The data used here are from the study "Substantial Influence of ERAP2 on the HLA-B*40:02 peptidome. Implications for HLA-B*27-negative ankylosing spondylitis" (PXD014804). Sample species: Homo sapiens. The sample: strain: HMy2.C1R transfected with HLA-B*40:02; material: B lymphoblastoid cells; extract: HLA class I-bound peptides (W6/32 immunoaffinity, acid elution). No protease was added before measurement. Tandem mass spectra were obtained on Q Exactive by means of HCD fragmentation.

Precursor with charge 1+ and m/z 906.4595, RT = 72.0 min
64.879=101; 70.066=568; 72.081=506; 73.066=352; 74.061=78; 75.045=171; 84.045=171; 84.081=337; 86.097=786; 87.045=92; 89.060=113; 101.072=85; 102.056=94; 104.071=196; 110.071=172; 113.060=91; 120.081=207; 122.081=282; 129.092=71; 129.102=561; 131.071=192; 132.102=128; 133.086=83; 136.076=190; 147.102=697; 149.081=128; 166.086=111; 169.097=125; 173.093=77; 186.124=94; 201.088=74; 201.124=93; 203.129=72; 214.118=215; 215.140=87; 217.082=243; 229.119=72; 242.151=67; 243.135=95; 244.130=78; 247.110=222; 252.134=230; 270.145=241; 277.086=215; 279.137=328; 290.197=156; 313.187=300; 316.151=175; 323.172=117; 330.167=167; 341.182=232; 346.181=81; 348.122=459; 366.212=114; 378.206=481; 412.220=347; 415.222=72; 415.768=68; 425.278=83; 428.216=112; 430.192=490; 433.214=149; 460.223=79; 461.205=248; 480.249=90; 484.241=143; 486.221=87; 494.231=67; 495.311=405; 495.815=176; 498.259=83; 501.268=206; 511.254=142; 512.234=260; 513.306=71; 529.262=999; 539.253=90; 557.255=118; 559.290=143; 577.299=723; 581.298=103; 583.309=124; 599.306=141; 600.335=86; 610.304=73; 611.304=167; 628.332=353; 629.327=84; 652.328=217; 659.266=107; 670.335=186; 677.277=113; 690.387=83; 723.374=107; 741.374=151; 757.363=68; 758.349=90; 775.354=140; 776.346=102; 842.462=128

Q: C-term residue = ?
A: That is phenylalanine (F).

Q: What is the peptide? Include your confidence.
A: SELPATAAF, 0.98

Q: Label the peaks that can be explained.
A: [(166.086, "y(1)"), (480.249, "y(5)"), (577.299, "y(6)"), (690.387, "y(7)"), (217.082, "b(2)"), (330.167, "b(3)"), (498.259, "b(5)"), (599.306, "b(6)"), (670.335, "b(7)"), (741.374, "b(8)"), (559.290, "y(6)-H2O"), (581.298, "b(6)-H2O"), (652.328, "b(7)-H2O"), (723.374, "b(8)-H2O"), (244.130, "ATA internal"), (252.134, "PAT-H2O internal"), (270.145, "PAT internal"), (341.182, "PATA internal"), (412.220, "PATAA internal"), (70.066, "Imm-P"), (74.061, "Imm-T"), (84.045, "Imm-E-H2O"), (86.097, "Imm-L/I"), (102.056, "Imm-E"), (120.081, "Imm-F")]
Likely interfering peptide: TDVNVVM[Oxidation]L, charge 1, m/z 906.46; its peaks: y(1) 132.102, y(2) 279.137, b(3) 316.151, y(3) 378.206, b(4) 430.192, b(5) 529.262, b(6) 628.332